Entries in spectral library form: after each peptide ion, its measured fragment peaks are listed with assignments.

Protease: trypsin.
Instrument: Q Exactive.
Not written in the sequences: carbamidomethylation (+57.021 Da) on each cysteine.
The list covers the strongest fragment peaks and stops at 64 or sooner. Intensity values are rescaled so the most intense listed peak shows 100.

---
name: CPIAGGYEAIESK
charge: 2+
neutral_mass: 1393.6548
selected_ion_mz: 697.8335
peaks:
- [167.081, 11]
- [175.118, 15]
- [183.148, 29]
- [185.092, 11]
- [185.164, 23]
- [187.143, 9]
- [201.122, 10]
- [204.133, 8]
- [211.143, 12]
- [213.068, 12]
- [213.159, 11]
- [230.095, 12, "a(2)"]
- [234.144, 33, "y(2)"]
- [237.120, 11]
- [241.063, 16]
- [249.090, 17]
- [258.086, 19, "b(2)"]
- [259.074, 8]
- [261.155, 8]
- [267.108, 14]
- [277.084, 22]
- [282.179, 10, "PIA internal"]
- [291.165, 8]
- [326.150, 10]
- [328.111, 12]
- [337.197, 14]
- [345.176, 23, "y(3)-H2O"]
- [354.146, 14]
- [363.186, 23, "y(3)"]
- [365.190, 16]
- [371.173, 100, "b(3)"]
- [378.197, 25]
- [387.196, 10]
- [392.110, 28]
- [442.211, 22, "b(4)"]
- [476.270, 13, "y(4)"]
- [477.257, 17]
- [478.191, 13]
- [494.235, 25]
- [547.308, 14, "y(5)"]
- [549.227, 11]
- [576.313, 12]
- [584.325, 10]
- [607.318, 13]
- [662.312, 9]
- [676.344, 8, "y(6)"]
- [688.827, 7, "parent-H2O 2+"]
- [689.402, 20]
- [706.384, 8]
- [774.434, 57]
- [788.460, 32]
- [792.369, 8]
- [889.462, 17]
- [891.439, 10]
- [896.431, 12, "y(8)"]
- [901.545, 41]
- [953.453, 50, "y(9)"]
- [999.569, 12]
- [1004.527, 8]
- [1024.488, 58, "y(10)"]
- [1030.587, 43]
- [1117.574, 14]
- [1137.572, 20, "y(11)"]
- [1152.503, 11]
How sure: 99%

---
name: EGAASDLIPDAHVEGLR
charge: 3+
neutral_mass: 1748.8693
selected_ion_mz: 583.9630
peaks:
- [155.080, 4]
- [157.059, 2]
- [159.076, 10, "a(2)"]
- [159.090, 5]
- [169.060, 13, "b(2)-H2O"]
- [169.096, 4]
- [175.118, 15, "y(1)"]
- [185.091, 6, "PD-CO internal"]
- [187.070, 22, "b(2)"]
- [193.096, 13]
- [197.127, 2]
- [199.179, 8]
- [201.122, 17, "DL-CO internal"]
- [203.065, 6, "SD internal"]
- [209.102, 8, "AH internal"]
- [212.102, 12]
- [213.085, 7, "PD internal"]
- [215.138, 4]
- [229.116, 14, "DL internal"]
- [230.112, 5, "a(3)"]
- [240.096, 12, "b(3)-H2O"]
- [244.164, 4]
- [249.158, 2]
- [256.092, 8, "ASD-H2O internal"]
- [258.107, 16, "b(3)"]
- [260.195, 8]
- [274.102, 11, "ASD internal"]
- [283.138, 20]
- [284.122, 5, "PDA internal"]
- [288.155, 4]
- [294.179, 2]
- [301.149, 4]
- [311.134, 19, "b(4)-H2O"]
- [316.148, 32, "SDL internal"]
- [327.127, 2]
- [345.223, 13, "y(3)"]
- [355.698, 4, "y(6) 2+"]
- [359.191, 7]
- [387.184, 8, "ASDL internal"]
- [391.216, 7, "y(7) 2+"]
- [393.186, 2]
- [398.165, 7, "b(5)-H2O"]
- [421.180, 7, "PDAH internal"]
- [474.265, 17, "y(4)"]
- [495.178, 6]
- [497.257, 40, "y(9) 2+"]
- [513.191, 9, "b(6)-H2O"]
- [553.800, 6, "y(10) 2+"]
- [573.331, 22, "y(5)"]
- [644.298, 2]
- [645.313, 3]
- [668.363, 6]
- [710.392, 9, "y(6)"]
- [781.428, 21, "y(7)"]
- [788.391, 2]
- [830.386, 3]
- [887.454, 2]
- [896.450, 11, "y(8)"]
- [901.487, 2]
- [907.406, 7]
- [927.414, 4]
- [944.455, 4]
- [976.482, 5, "y(9)-NH3"]
- [993.505, 100, "y(9)"]
How sure: 99%

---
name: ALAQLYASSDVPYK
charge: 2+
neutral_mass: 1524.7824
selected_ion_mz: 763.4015
peaks:
- [157.133, 34, "a(2)"]
- [169.097, 3]
- [175.118, 13]
- [183.075, 8]
- [185.091, 4]
- [185.128, 44, "b(2)"]
- [186.087, 5]
- [197.127, 3, "VP internal"]
- [200.102, 32, "AQ internal"]
- [201.123, 7]
- [213.086, 3]
- [214.153, 5, "QL-CO internal"]
- [215.138, 3]
- [217.080, 7]
- [229.117, 9]
- [233.128, 15, "PY-CO internal"]
- [235.106, 3, "YA internal"]
- [242.148, 8, "QL internal"]
- [243.132, 3]
- [249.159, 8]
- [253.189, 3]
- [256.164, 12, "b(3)"]
- [261.122, 15, "PY internal"]
- [268.164, 4]
- [273.132, 3]
- [273.190, 12]
- [284.123, 7]
- [294.179, 7]
- [296.160, 3]
- [310.175, 13, "y(2)"]
- [313.186, 22, "LAQ internal"]
- [339.200, 4]
- [341.182, 3]
- [348.190, 3, "LYA internal"]
- [355.160, 13]
- [357.176, 3]
- [381.249, 3]
- [384.224, 19, "b(4)"]
- [407.227, 100, "y(3)"]
- [445.191, 3]
- [452.283, 4]
- [469.312, 4, "a(5)"]
- [497.305, 3, "b(5)"]
- [506.294, 18, "y(4)"]
- [524.198, 3]
- [706.328, 11]
- [708.352, 10, "y(6)"]
- [747.349, 3]
- [795.382, 18, "y(7)"]
- [802.355, 3]
- [866.417, 29, "y(8)"]
- [869.390, 18]
- [875.411, 3]
- [903.930, 9]
- [909.445, 4]
- [931.413, 3]
- [982.465, 15]
- [985.484, 10]
- [1021.483, 4]
- [1022.007, 3]
- [1029.483, 46, "y(9)"]
- [1107.522, 5]
- [1142.565, 22, "y(10)"]
- [1341.661, 4, "y(12)"]
How sure: 99%

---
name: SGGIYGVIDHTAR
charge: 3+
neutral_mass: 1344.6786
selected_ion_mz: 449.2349
peaks:
- [157.060, 14]
- [159.091, 100]
- [167.092, 19]
- [170.059, 18]
- [175.118, 47, "y(1)"]
- [178.060, 14]
- [187.086, 18]
- [193.096, 12]
- [195.087, 57]
- [199.179, 67]
- [200.138, 15]
- [202.081, 59, "b(3)"]
- [221.091, 58]
- [227.174, 13]
- [228.133, 20, "GGI internal"]
- [233.163, 32]
- [234.144, 47]
- [242.634, 12, "y(4) 2+"]
- [249.126, 12]
- [249.159, 11]
- [251.149, 18]
- [253.091, 21]
- [260.197, 21]
- [287.169, 36]
- [301.112, 17]
- [308.170, 15]
- [320.159, 22, "YGV internal"]
- [321.174, 22]
- [347.204, 23, "y(3)"]
- [356.688, 12, "y(6) 2+"]
- [381.165, 27]
- [414.195, 12]
- [434.733, 27, "y(8) 2+"]
- [435.219, 22]
- [438.185, 17]
- [442.239, 16]
- [453.171, 12]
- [480.747, 16]
- [484.261, 95, "y(4)"]
- [509.255, 25]
- [516.263, 19, "y(9) 2+"]
- [522.254, 12]
- [524.280, 23]
- [541.307, 15]
- [573.286, 26]
- [582.285, 45]
- [599.286, 82, "y(5)"]
- [602.293, 12]
- [637.278, 33]
- [638.291, 15]
- [673.385, 70]
- [679.334, 12]
- [692.333, 12]
- [693.321, 24]
- [710.348, 69]
- [712.368, 92, "y(6)"]
- [720.357, 20]
- [784.354, 30]
- [786.470, 16]
- [811.436, 22, "y(7)"]
- [823.426, 54]
- [868.458, 67, "y(8)"]
- [1017.504, 13]
- [1031.529, 19, "y(9)"]
How sure: 99%

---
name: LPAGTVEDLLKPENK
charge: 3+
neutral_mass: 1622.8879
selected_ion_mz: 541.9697
peaks:
- [157.132, 8]
- [169.096, 27]
- [169.132, 60]
- [171.112, 20]
- [173.127, 9]
- [183.148, 24, "a(2)"]
- [189.068, 21]
- [201.122, 22]
- [211.143, 21, "b(2)"]
- [212.102, 13, "AGT-H2O internal"]
- [217.135, 41]
- [218.151, 8]
- [226.117, 20, "PAG internal"]
- [227.101, 13]
- [229.116, 10]
- [230.112, 9, "AGT internal"]
- [235.118, 19]
- [240.132, 10]
- [244.127, 11, "y(4) 2+"]
- [261.154, 46, "y(2)"]
- [283.174, 14]
- [286.138, 43]
- [302.152, 24]
- [309.153, 10]
- [311.170, 14]
- [319.196, 8]
- [327.164, 12, "PAGT internal"]
- [341.143, 12, "PEN internal"]
- [351.175, 8]
- [358.158, 9, "EDL internal"]
- [408.222, 9]
- [426.234, 9, "PAGTV internal"]
- [454.279, 9]
- [469.235, 10, "y(4)-H2O"]
- [470.224, 12, "y(4)-NH3"]
- [487.248, 100, "y(4)"]
- [504.273, 15, "y(14) 3+"]
- [504.605, 15, "y(14) 3+ isotope"]
- [514.296, 34]
- [547.305, 16]
- [615.344, 35, "y(5)"]
- [660.390, 8]
- [664.299, 8]
- [666.351, 27]
- [670.300, 19]
- [671.859, 18, "y(12) 2+"]
- [674.407, 12]
- [684.401, 31]
- [686.342, 20]
- [707.379, 16, "y(13) 2+"]
- [728.427, 18, "y(6)"]
- [731.425, 16]
- [761.875, 11]
- [777.387, 13]
- [783.465, 18]
- [784.386, 9]
- [823.397, 11]
- [834.440, 8]
- [841.509, 11, "y(7)"]
- [860.505, 9]
- [924.453, 8]
- [956.539, 20, "y(8)"]
- [1085.575, 22, "y(9)"]
- [1288.626, 9]
How sure: 99%